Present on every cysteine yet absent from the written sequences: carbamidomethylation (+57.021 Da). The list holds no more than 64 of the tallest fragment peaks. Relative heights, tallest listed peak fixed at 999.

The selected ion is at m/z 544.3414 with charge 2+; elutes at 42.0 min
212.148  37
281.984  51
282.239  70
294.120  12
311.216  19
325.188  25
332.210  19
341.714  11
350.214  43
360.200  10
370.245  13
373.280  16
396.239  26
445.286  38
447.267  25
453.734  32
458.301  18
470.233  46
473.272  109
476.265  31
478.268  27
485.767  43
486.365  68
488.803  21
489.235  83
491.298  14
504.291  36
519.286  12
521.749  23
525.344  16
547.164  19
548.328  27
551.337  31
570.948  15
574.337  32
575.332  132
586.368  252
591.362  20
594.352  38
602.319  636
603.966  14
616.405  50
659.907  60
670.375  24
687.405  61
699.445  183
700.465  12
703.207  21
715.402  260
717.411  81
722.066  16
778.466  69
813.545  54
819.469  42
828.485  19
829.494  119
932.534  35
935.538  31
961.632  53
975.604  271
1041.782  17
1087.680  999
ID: no peptide assigned

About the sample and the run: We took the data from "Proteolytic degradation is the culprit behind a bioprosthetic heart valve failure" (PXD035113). The analysed material came from Homo sapiens. Digestion: trypsin. The instrument used was maXis.